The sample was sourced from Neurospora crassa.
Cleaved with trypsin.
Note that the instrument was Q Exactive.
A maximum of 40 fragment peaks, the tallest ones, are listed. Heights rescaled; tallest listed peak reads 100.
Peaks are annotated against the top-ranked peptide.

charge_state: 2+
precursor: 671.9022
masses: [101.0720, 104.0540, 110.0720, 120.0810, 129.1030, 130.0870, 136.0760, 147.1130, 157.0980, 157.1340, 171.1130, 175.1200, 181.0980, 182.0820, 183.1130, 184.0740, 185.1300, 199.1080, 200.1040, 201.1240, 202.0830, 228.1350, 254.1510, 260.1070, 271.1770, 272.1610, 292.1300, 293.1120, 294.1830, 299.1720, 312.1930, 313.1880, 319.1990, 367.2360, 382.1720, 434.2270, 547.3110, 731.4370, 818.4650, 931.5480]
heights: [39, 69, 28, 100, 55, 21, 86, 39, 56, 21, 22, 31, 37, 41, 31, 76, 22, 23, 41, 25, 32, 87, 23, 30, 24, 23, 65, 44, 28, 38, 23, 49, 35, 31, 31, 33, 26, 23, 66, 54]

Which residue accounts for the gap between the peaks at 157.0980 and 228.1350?
Spacing 71.0370 -> alanine (A), residue mass 71.0371.

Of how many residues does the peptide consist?
14 residues in total.

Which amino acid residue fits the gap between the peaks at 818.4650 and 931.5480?
The residue mass of leucine or isoleucine (L/I) is 113.0841, which matches the gap of 113.0830.

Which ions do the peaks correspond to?
y1 +K 147.1130; y3 +TA 319.1990; y4 +D 434.2270; y5 +L 547.3110; y7 +AL 731.4370; y8 +S 818.4650; y9 +L 931.5480; b2 +VG 157.0980; b3 +A 228.1350; b4 +A 299.1720; y1-NH3 130.0870; y2-NH3 201.1240; a2 129.1030; a4 271.1770; internal GAA 200.1040; internal LSA-H2O 254.1510; internal LSA 272.1610; internal GAAL 313.1880

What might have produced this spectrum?
VGAALLSALLDTAK
P(correct): 99%

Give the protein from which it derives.
DNA-directed RNA polymerase, mitochondrial (cyt-5, P38671), residues 556 to 569.

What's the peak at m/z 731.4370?
That's y7 at m/z 731.4370, in other words the last 7 residues (ALLDTAK), charge 1+.